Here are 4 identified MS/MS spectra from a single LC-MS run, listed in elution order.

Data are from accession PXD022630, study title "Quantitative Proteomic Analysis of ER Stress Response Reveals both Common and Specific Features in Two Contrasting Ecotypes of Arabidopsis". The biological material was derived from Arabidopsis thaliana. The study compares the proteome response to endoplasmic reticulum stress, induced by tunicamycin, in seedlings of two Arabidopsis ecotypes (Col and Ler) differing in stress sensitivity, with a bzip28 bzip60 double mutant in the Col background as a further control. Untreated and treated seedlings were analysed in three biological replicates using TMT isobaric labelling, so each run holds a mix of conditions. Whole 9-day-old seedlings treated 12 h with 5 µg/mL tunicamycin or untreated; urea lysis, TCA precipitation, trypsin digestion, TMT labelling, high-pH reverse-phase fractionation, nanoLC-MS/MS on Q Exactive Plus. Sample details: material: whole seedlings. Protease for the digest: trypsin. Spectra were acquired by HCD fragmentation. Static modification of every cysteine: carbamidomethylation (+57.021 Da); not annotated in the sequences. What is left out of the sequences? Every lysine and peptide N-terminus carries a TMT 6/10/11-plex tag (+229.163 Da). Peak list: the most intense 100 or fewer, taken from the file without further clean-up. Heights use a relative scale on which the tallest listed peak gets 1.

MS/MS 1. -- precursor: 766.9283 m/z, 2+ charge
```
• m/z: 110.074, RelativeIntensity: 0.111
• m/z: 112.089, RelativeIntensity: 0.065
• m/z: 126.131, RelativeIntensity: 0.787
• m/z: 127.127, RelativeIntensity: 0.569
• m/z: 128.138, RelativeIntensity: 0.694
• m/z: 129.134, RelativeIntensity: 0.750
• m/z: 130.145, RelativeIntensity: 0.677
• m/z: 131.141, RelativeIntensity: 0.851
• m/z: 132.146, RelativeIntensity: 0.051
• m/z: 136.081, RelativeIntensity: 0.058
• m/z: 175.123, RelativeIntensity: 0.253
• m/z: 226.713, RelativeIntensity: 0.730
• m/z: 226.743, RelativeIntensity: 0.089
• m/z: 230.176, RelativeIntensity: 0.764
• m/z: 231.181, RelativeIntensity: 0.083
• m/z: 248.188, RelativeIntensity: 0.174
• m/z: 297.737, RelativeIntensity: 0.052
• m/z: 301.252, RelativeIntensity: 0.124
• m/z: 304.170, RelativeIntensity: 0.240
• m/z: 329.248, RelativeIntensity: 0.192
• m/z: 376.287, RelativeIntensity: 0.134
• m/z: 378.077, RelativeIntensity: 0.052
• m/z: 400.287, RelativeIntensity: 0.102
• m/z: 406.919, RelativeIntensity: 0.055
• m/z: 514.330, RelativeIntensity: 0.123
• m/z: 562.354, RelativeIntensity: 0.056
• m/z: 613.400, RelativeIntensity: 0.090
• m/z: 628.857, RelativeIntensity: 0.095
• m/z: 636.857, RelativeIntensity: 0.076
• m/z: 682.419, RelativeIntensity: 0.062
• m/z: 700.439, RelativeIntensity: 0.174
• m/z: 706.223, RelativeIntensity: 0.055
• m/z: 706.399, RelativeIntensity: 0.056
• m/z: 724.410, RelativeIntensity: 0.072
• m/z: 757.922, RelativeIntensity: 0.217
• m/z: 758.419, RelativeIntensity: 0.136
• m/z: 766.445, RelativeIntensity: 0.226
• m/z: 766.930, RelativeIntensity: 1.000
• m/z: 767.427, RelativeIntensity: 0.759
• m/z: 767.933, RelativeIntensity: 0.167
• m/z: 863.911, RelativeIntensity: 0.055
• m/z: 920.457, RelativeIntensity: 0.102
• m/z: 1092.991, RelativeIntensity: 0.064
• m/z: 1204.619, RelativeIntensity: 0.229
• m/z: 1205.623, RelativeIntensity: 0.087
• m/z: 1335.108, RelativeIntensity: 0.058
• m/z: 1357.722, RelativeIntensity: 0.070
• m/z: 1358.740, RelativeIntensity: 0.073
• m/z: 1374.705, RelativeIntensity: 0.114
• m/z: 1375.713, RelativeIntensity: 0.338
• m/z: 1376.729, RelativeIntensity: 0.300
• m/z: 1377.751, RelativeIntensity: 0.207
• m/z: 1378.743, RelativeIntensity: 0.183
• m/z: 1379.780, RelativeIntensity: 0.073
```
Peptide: VANVSIGETEER (0.99)
Explained intensity: 72%; Cleavages seen: 7 of 11
Fragment ions:
766.930 → precursor^2
131.141 → reporter
126.131 → reporter
230.176 → cleaved tag
767.427 → precursor^2 iso1
129.134 → reporter
128.138 → reporter
130.145 → reporter
127.127 → reporter
175.123 → y1
304.170 → y2
1204.619 → y11
757.922 → precursor-H2O^2
329.248 → b1
700.439 → b5
767.933 → precursor^2 iso2
758.419 → precursor-H2O^2 iso1
301.252 → a1
514.330 → b3
920.457 → y8
400.287 → b2
613.400 → b4
1205.623 → y11 iso1
231.181 → cleaved tag iso1
1358.740 → b11
112.089 → immonium R-NH3
132.146 → reporter iso1

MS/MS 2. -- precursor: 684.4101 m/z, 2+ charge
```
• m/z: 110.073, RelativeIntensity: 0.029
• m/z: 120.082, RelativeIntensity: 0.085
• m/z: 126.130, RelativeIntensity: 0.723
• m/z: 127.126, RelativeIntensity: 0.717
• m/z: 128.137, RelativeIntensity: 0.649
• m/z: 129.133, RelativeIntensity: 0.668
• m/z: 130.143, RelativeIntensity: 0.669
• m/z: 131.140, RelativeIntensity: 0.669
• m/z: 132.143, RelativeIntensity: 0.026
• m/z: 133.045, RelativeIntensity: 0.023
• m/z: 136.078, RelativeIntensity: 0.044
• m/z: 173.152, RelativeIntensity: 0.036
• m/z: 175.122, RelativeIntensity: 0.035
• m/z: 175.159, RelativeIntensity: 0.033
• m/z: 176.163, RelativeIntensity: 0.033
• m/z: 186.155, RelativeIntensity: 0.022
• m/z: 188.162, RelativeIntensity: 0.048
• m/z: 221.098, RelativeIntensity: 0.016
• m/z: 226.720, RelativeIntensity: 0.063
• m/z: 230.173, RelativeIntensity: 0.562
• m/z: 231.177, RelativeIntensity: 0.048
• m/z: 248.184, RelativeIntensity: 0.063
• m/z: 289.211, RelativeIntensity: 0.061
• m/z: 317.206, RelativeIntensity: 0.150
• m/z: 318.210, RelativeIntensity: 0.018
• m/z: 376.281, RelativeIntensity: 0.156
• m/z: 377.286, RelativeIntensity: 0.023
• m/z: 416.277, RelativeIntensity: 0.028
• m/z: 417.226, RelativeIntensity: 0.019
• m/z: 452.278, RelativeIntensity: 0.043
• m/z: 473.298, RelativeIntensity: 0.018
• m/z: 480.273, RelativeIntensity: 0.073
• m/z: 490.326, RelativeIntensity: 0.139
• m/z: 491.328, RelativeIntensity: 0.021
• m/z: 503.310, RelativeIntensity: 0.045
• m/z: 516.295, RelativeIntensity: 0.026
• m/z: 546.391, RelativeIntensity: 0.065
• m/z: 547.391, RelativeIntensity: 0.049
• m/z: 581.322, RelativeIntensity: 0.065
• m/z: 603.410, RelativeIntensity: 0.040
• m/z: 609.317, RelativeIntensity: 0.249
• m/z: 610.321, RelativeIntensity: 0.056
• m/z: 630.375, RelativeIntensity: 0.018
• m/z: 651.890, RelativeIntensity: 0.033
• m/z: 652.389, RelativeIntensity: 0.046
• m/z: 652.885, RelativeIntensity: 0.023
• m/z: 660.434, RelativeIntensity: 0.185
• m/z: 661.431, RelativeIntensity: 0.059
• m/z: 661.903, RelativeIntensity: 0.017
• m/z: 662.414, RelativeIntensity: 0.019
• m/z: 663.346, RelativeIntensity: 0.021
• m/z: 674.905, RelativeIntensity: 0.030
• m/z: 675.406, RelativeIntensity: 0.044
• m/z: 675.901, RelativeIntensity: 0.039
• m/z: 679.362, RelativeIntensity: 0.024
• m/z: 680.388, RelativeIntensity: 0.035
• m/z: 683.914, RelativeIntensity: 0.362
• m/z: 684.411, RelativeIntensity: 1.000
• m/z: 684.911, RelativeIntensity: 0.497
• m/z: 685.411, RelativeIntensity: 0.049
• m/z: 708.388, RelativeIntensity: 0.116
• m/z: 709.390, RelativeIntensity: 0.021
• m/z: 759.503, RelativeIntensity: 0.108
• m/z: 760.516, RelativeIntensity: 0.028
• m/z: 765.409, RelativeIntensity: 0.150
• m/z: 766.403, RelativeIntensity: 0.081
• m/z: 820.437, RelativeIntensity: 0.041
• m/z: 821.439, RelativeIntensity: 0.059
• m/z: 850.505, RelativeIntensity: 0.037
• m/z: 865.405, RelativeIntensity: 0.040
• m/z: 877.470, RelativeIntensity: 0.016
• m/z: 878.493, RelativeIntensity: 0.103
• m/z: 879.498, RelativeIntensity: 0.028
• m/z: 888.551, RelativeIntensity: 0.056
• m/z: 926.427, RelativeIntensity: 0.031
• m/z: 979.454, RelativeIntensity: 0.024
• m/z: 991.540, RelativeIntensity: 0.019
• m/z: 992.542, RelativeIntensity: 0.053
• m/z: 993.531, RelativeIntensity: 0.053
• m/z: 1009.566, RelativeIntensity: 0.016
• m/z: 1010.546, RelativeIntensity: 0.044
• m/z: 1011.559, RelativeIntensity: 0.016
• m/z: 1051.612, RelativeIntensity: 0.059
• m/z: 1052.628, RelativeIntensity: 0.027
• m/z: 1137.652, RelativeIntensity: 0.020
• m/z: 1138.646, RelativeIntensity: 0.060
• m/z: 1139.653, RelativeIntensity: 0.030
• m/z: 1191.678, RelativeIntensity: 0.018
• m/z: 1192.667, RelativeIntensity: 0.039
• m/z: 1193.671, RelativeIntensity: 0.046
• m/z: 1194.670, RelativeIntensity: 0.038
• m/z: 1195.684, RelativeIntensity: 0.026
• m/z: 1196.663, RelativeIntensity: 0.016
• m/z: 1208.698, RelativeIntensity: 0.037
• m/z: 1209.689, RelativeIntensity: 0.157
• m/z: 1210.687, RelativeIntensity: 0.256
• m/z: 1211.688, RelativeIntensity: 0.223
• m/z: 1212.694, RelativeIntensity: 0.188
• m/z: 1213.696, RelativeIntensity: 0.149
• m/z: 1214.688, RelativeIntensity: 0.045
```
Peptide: SYEVGINK (0.99)
Explained intensity: 75%; Cleavages seen: 7 of 7
Fragment ions:
684.411 → precursor^2
126.130 → reporter
127.126 → reporter
130.143 → reporter
131.140 → reporter
129.133 → reporter
128.137 → reporter
230.173 → cleaved tag
684.911 → precursor^2 iso1
609.317 → b3
660.434 → y4
376.281 → y1
317.206 → b1
765.409 → b5
490.326 → y2
708.388 → b4
759.503 → y5
878.493 → b6
766.403 → b5 iso1
480.273 → b2
581.322 → a3
289.211 → a1
1051.612 → y7
661.431 → y4 iso1
610.321 → b3 iso1
888.551 → y6
992.542 → b7
993.531 → b7 iso1
685.411 → precursor^2 iso2
231.177 → cleaved tag iso1
136.078 → immonium Y
675.406 → precursor-H2O^2
452.278 → a2
603.410 → y3
675.901 → precursor-H2O^2 iso1
850.505 → a6
680.388 → a4
879.498 → b6 iso1
760.516 → y5 iso1
1052.628 → y7 iso1
132.143 → reporter iso1
377.286 → y1 iso1
491.328 → y2 iso1
709.390 → b4 iso1
473.298 → y2-NH3
318.210 → b1 iso1

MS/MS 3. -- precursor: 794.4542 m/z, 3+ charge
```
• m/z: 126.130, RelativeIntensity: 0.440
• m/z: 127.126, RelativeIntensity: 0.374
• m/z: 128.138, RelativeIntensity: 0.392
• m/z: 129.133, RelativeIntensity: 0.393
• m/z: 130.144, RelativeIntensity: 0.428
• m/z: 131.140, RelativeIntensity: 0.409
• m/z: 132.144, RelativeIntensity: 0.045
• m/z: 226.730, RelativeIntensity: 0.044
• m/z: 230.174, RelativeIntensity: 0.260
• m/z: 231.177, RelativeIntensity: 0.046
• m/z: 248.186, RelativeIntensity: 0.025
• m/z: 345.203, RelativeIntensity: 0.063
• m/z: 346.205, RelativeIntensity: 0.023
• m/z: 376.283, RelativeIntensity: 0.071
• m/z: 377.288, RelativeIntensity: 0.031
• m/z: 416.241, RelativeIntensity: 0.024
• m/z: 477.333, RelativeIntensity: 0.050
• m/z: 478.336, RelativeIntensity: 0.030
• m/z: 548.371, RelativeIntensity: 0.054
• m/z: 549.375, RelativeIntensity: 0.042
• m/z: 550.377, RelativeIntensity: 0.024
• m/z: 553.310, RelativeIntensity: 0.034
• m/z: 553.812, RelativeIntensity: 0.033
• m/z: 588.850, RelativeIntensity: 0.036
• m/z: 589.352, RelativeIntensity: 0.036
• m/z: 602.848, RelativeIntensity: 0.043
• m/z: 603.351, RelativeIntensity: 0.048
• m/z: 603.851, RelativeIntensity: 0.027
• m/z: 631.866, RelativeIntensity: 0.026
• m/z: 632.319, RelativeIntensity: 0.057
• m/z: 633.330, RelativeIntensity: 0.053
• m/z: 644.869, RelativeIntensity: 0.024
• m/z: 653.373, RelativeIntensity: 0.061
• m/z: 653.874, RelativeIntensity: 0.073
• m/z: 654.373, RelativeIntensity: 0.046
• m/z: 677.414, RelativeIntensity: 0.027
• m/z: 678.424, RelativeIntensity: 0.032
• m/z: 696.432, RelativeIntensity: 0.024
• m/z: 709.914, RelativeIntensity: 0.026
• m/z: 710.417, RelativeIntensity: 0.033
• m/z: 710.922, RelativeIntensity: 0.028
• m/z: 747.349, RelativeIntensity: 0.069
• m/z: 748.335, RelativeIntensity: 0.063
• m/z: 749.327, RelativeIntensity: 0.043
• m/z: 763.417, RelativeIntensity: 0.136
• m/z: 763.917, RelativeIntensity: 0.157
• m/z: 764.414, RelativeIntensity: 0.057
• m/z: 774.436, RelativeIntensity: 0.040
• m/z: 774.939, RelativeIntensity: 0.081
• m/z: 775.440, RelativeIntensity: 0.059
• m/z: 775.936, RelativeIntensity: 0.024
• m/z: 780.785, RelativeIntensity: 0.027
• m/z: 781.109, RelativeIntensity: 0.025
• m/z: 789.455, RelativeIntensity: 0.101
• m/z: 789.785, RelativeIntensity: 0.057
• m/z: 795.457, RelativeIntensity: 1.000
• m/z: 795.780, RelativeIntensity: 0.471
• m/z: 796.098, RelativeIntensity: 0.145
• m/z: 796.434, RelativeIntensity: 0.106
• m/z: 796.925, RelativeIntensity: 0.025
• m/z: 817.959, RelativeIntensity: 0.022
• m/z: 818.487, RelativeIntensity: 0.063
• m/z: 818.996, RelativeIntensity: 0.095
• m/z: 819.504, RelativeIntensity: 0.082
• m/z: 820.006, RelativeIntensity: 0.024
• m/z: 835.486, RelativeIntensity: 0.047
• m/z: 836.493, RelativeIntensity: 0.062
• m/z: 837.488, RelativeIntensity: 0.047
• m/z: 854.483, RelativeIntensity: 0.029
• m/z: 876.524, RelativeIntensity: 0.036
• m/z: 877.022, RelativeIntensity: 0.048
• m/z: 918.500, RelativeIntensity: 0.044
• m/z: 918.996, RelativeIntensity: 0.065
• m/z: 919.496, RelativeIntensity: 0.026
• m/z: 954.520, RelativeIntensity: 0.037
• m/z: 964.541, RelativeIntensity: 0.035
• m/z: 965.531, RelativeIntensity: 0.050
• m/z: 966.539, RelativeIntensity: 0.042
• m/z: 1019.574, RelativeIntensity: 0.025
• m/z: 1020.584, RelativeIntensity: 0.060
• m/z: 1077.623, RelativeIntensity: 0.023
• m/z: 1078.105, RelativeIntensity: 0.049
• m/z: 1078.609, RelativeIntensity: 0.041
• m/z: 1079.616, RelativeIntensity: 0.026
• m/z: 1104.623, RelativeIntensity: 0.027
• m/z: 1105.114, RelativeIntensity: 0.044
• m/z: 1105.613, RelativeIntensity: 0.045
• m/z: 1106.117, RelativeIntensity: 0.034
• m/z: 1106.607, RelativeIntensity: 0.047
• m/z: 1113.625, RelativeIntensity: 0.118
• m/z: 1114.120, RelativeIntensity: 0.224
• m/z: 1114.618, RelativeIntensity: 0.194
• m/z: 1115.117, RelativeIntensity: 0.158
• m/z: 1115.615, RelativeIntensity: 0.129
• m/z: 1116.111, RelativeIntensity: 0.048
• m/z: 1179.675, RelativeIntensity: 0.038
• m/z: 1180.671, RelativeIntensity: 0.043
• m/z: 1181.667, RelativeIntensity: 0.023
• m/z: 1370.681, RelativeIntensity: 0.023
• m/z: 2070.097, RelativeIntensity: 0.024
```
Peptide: DATDDKVTIESAEATK (0.99)
Explained intensity: 38%; Cleavages seen: 12 of 15
Fragment ions:
126.130 → reporter
130.144 → reporter
131.140 → reporter
129.133 → reporter
128.138 → reporter
127.126 → reporter
230.174 → cleaved tag
376.283 → y1
747.349 → b5
345.203 → b1
632.319 → b4
548.371 → y3
477.333 → y2
835.486 → y6
231.177 → cleaved tag iso1
132.144 → reporter iso1
964.541 → y7
377.288 → y1 iso1
478.336 → y2 iso1
677.414 → y4
1104.623 → b6
416.241 → b2
1077.623 → y8
346.205 → b1 iso1

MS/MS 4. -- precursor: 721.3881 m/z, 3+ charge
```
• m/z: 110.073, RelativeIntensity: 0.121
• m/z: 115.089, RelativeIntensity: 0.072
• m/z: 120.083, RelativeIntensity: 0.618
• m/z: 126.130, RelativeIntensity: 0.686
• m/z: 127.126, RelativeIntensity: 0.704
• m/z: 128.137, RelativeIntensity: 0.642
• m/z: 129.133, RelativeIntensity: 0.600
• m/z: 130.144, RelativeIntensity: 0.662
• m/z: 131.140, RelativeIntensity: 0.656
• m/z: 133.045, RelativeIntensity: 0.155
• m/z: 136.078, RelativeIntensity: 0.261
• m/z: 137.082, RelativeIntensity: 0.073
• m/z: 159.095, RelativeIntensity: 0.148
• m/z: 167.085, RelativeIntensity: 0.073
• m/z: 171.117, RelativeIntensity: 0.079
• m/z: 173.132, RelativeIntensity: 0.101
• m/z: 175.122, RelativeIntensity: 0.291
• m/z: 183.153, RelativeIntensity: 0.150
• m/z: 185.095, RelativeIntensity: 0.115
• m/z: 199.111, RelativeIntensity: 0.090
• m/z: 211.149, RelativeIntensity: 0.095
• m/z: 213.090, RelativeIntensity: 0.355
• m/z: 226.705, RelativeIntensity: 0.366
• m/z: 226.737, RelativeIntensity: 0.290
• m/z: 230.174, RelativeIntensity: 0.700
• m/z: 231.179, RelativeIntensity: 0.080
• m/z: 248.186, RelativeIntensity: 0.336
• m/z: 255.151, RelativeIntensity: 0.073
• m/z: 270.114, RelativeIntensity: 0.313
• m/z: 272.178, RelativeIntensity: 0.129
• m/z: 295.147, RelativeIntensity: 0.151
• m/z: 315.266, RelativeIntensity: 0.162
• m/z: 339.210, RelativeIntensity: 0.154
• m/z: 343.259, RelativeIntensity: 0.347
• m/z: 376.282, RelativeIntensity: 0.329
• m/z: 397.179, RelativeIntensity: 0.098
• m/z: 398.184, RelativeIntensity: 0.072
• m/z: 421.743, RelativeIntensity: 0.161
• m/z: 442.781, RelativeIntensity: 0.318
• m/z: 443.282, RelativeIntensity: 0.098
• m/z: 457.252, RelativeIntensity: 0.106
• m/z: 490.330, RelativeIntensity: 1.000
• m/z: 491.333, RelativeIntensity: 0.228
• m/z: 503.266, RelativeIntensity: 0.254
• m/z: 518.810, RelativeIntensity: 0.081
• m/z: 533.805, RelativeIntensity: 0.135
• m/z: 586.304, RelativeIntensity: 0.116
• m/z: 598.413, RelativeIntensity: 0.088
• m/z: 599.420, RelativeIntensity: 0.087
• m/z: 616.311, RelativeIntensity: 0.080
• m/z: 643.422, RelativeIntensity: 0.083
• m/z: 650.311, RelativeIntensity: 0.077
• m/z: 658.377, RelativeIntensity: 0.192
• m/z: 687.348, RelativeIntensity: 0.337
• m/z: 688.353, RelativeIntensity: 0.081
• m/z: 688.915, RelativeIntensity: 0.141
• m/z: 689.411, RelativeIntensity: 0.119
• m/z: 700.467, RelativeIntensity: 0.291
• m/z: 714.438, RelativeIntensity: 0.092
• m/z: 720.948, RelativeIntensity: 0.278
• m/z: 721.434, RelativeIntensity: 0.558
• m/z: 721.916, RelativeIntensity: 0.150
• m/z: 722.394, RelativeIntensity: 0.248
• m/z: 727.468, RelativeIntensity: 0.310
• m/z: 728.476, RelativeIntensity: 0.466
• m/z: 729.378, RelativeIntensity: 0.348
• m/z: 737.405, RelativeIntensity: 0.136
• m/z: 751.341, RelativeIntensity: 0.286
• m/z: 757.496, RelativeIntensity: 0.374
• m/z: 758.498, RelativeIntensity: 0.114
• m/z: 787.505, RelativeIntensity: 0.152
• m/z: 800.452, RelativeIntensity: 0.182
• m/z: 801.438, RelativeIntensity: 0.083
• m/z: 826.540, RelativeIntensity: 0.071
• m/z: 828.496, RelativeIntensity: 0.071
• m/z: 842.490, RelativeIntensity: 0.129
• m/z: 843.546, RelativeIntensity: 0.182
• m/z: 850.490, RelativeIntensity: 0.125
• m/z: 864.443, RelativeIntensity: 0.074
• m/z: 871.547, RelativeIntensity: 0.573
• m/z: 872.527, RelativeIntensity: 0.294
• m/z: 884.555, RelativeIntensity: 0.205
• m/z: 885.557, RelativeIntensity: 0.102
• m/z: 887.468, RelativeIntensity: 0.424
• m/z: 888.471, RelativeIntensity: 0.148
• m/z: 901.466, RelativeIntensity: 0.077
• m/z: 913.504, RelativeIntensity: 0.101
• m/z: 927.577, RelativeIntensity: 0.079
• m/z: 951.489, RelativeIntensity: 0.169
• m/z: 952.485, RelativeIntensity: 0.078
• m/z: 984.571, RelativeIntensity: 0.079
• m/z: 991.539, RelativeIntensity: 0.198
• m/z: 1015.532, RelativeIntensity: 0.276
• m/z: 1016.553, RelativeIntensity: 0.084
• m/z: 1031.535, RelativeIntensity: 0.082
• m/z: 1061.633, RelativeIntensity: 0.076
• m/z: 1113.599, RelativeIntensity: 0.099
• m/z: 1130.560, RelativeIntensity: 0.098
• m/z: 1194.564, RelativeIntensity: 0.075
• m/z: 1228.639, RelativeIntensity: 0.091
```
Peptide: LFPLGNPDGASITM[+15.9949]GSSPR (0.99)
Explained intensity: 55%; Cleavages seen: 13 of 18
Fragment ions:
490.330 → b2
127.126 → reporter
230.174 → cleaved tag
126.130 → reporter
130.144 → reporter
131.140 → reporter
128.137 → reporter
120.083 → immonium F
129.133 → reporter
871.547 → b6
887.468 → y9-CH4SO
757.496 → b5
343.259 → b1
687.348 → y7-CH4SO
270.114 → internal PDG
175.122 → y1
700.467 → b4
751.341 → y7
1015.532 → y11-CH4SO
503.266 → y5
491.333 → b2 iso1
843.546 → a6
800.452 → y8-CH4SO
951.489 → y9
315.266 → a1
888.471 → y9-CH4SO iso1
272.178 → y2
586.304 → y6-CH4SO
758.498 → b5 iso1
1130.560 → y12-CH4SO
688.353 → y7-CH4SO iso1
231.179 → cleaved tag iso1
952.485 → y9 iso1
650.311 → y6
901.466 → y18-H2O^2
1194.564 → y12
864.443 → y8
255.151 → y2-NH3